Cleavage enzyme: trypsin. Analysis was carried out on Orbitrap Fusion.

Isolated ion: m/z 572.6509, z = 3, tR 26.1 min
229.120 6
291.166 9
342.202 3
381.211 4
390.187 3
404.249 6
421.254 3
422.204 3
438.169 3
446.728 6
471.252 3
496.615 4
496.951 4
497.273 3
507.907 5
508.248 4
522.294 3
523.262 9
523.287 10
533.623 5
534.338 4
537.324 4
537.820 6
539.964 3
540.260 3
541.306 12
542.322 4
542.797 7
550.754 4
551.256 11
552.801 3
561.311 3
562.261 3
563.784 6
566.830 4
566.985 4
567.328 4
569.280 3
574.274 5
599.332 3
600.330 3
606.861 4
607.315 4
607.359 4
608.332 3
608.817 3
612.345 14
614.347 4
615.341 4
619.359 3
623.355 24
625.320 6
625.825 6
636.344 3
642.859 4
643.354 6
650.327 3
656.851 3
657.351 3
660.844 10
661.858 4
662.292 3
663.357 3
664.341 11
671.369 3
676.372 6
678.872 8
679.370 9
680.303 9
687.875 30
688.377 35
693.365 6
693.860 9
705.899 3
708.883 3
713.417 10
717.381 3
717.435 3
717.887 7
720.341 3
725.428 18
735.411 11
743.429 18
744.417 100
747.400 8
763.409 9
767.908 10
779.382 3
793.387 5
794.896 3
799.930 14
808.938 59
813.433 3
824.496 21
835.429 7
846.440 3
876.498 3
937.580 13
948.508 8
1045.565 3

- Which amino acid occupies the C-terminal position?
  Lysine, symbol K.

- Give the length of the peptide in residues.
  16 residues.

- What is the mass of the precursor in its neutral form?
  1714.931 Da [(m/z − 1.00728) × 3].

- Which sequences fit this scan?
  * VELENGHIVIAHISGK (secure, 99%)

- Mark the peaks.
  229.12 -> b2, 291.17 -> y3, 342.20 -> b3, 390.19 -> b7(2+), 404.25 -> y4, 421.25 -> internal VIAH, 438.17 -> internal ENGH, 446.73 -> b8(2+), 496.62 -> y14(3+), 496.95 -> y14(3+)+i, 537.82 -> y10(2+), 541.31 -> y5, 552.80 -> b10(2+), 612.35 -> y6, 614.35 -> y12-H2O(2+), 623.36 -> y12(2+), 656.85 -> b12(2+), 657.35 -> b12(2+)+i, 678.87 -> y13-H2O(2+), 679.37 -> y13-H2O(2+)+i, 687.88 -> y13(2+), 688.38 -> y13(2+)+i, 725.43 -> y7, 735.41 -> y14-H2O(2+), 744.42 -> y14(2+), 799.93 -> y15-H2O(2+), 808.94 -> y15(2+), 824.50 -> y8, 937.58 -> y9